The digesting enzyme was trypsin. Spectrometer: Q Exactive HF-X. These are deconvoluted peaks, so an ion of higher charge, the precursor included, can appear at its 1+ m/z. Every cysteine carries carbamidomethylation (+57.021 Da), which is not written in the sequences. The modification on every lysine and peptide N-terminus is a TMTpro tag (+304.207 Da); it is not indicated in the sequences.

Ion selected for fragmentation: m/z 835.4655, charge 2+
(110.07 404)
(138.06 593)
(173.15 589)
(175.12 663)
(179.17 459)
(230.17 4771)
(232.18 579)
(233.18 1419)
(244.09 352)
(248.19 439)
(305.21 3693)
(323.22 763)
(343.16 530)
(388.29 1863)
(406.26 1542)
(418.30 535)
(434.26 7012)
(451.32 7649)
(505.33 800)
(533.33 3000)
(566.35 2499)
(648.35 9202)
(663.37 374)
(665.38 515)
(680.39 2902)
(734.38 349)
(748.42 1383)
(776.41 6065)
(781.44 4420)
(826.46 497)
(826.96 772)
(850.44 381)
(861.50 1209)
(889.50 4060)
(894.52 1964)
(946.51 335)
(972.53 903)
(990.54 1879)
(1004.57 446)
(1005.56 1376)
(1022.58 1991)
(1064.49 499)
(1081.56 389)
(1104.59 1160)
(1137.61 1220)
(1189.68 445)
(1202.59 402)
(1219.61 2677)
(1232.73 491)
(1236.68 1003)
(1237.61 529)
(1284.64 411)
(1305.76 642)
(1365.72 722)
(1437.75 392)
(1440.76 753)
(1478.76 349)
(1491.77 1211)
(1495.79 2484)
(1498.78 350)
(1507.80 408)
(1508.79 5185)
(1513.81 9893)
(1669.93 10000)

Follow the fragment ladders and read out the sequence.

Neutral mass 1668.916 Da (precursor m/z 835.4655, 2+).

Beginning at water plus a proton (19.018), read the y ions from the C-terminus:
y1 451.32: +432.30 = K(+304.21)
y2 566.35: +115.03 = D
y3 680.39: +114.04 = N
y4 781.44: +101.05 = T
y5 894.52: +113.08 = L/I
y6 1022.58: +128.06 = Q
y7 1137.61: +115.03 = D
y8 1236.68: +99.07 = V
Step from the final y ion to the whole peptide (MH+): 433.24 = a mass that would fit E, after taking off the terminal +304.21

b ions, from the N-terminus, starting at a proton (1.007):
b1 434.26: +433.25 = a mass that would fit E, after taking off the terminal +304.21
b2 533.33: +99.07 = V
b3 648.35: +115.02 = D
b4 776.41: +128.06 = Q
b5 889.50: +113.09 = L/I
b6 990.54: +101.04 = T
b7 1104.59: +114.05 = N
b8 1219.61: +115.02 = D
From the last b ion to the whole peptide (MH+ - H2O): 432.30 = K(+304.21)

Sequence with mass gaps: <433.25>VDQLTNDK. I and L are not distinguished.

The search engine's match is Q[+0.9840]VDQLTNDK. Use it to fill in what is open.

[+304.2071]-Q[+0.9840] weighs 433.250, for the gap of 433.25.
The peptide's calculated mass is 1668.918 Da.

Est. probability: 99%
Peaks accounted for:
m/z 1669.93: p
m/z 648.35: b3
m/z 451.32: y1
m/z 434.26: b1
m/z 776.41: b4
m/z 781.44: y4
m/z 889.50: b5
m/z 305.21: whole tag
m/z 533.33: b2
m/z 680.39: y3
m/z 1219.61: b8
m/z 566.35: y2
m/z 1022.58: y6
m/z 894.52: y5
m/z 990.54: b6
m/z 406.26: a1
m/z 748.42: a4
m/z 1005.56: y6-NH3
m/z 1137.61: y7
m/z 861.50: a5
m/z 1104.59: b7
m/z 1236.68: y8
m/z 972.53: b6-H2O
m/z 505.33: a2
m/z 826.96: p-NH3²⁺
m/z 343.16: VDQ internal
m/z 826.46: p-H2O²⁺
m/z 1004.57: y6-H2O
m/z 1202.59: b8-NH3
m/z 663.37: y3-NH3
m/z 244.09: DQ internal